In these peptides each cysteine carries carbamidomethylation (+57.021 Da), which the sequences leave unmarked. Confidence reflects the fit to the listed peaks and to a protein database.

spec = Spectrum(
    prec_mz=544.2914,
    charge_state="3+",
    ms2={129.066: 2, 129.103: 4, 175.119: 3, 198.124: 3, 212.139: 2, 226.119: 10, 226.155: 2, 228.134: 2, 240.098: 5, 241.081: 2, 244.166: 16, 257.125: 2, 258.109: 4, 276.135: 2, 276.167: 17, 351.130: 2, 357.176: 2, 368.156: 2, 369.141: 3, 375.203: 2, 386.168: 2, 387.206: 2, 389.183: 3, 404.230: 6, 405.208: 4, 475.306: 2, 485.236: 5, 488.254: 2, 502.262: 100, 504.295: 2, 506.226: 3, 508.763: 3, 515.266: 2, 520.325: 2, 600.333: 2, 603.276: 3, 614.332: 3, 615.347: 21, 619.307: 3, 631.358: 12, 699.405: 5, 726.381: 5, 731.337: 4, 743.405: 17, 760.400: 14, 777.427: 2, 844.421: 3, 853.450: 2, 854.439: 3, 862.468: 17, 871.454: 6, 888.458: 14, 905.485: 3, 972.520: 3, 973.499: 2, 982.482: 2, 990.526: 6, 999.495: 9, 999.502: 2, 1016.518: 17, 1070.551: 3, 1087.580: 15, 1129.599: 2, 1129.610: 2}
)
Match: KFQVQEQQLPETR (prob. 0.99)
Modifications: none | Error: +3.0 ppm | Share of listed intensity explained: 62% | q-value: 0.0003 | Taxon: Trichoplusia ni | Precursor neutral mass: 1629.852 Da | Residues the ladder does not order: K1-Q3, V4-Q5, E11-T12
Assignments: 175.12 is y1, 228.13 is int QV, 240.10 is int QE-H2O, 257.13 is int QQ, 258.11 is int QE, 276.14 is int FQ, 357.18 is int VQE, 368.16 is int QEQ-H2O, 375.20 is int FQV, 386.17 is int QEQ, 387.21 is b3-NH3, 404.23 is b3, 405.21 is y3, 485.24 is y4-NH3, 502.26 is y4, 508.76 is b8++, 615.35 is y5, 631.36 is b5, 726.38 is y6-NH3, 743.41 is y6, 760.40 is b6, 853.45 is y7-H2O, 854.44 is y7-NH3, 888.46 is b7, 999.50 is b8-NH3, 1016.52 is b8, 1129.60 is b9

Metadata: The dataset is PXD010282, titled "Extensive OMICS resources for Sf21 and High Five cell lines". Species listed for the study: Spodoptera frugiperda and Trichoplusia ni. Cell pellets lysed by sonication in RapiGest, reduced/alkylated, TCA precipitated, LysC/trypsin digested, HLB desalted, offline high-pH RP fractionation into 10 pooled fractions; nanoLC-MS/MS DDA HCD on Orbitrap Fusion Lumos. Conditions of this sample: strain: High Five; material: cells; extract: tryptic peptides, high pH reversed-phase prefractionated; method: MaxQuant Andromeda peak list, HCD FTMS. Digestion protease: trypsin. Fragments with a clear isotope pattern were recalculated as singly charged ions.